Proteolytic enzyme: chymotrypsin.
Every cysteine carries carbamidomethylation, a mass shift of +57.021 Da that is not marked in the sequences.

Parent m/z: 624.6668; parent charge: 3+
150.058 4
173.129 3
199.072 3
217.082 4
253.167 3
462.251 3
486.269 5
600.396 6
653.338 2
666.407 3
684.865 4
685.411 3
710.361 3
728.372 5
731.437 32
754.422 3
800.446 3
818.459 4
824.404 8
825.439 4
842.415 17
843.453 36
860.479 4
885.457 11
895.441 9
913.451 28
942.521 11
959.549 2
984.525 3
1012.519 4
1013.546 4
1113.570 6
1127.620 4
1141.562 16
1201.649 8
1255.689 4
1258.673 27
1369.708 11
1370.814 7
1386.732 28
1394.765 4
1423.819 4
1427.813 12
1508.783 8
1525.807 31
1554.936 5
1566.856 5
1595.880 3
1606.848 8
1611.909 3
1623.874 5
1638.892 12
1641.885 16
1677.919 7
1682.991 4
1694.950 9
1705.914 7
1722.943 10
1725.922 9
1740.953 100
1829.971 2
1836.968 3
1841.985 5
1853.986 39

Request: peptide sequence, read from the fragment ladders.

Taking the precursor at m/z 624.6668 with its charge of 3+, we get a neutral mass of 1870.979 Da.

y ladder, read from the C-terminal end, beginning with water plus a proton (19.018):
y1 150.058: +131.040 = M
y ion 462.251: +312.193 = perhaps R + R
y ion 731.437: +269.186 = possibly L/I + R (order not shown)
y ion 860.479: +129.042 = E
y ion 959.549: +99.070 = V
y ion 1201.649: +242.100 = possibly N + Q (order not shown)
y ion 1258.673: +57.024 = G
y ion 1386.732: +128.059 = Q
Final y -> MH+: 485.25 = a gap, not read here

From the N-terminus, the b series, with one proton (1.007) as its origin:
b2 217.082: +216.075 = possibly D + T, or E + S (order not shown)
b4 486.269: +269.187 = possibly L/I + R (order not shown)
b ion 728.372: +242.103 = possibly N + Q (order not shown)
b ion 842.415: +114.043 = N
b ion 913.451: +71.036 = A
b ion 1012.519: +99.068 = V
b ion 1141.562: +129.043 = E
b ion 1566.856: +425.294 = a gap, not read here
b ion 1623.874: +57.018 = G
b ion 1722.943: +99.069 = V
From the final b ion to the full peptide (MH+, water subtracted): 131.03 = M

Given the precursor mass, the b ion at 728.372 and the y ion at 1201.649 break bonds that are 57.03 apart: G
Given the precursor mass, the b ion at 1566.856 and the y ion at 462.251 break bonds that are 156.11 apart: R

Combined: {216.075}{269.187}QGGNAVE{269.186}RGVM. These steps give only the mass of each gap.

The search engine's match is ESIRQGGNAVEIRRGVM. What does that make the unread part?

The gap of 216.075 is ES, calculated 216.075.
The gap of 269.187 is IR, calculated 269.185.
The gap of 269.186 is IR, calculated 269.185.
Its calculated mass is 1870.980 Da, and the precursor gives 1870.979.

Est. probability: 99%
Fragment annotation: 150.06 y1 | 199.07 b2-H2O | 217.08 b2 | 462.25 y4 | 486.27 b4 | 653.34 b6-H2O | 684.87 y13-H2O++ | 710.36 b7-H2O | 728.37 b7 | 731.44 y6 | 824.40 b8-H2O | 842.42 b8 | 843.45 y7-NH3 | 860.48 y7 | 885.46 a9 | 895.44 b9-H2O | 913.45 b9 | 942.52 y8-NH3 | 959.55 y8 | 984.53 a10 | 1012.52 b10 | 1113.57 a11 | 1141.56 b11 | 1201.65 y11 | 1258.67 y12 | 1369.71 y13-NH3 | 1386.73 y13 | 1525.81 y14-NH3 | 1566.86 b14 | 1595.88 a15 | 1606.85 b15-NH3 | 1623.87 b15 | 1638.89 y15-NH3 | 1694.95 a16 | 1705.91 b16-NH3 | 1722.94 b16 | 1725.92 y16-NH3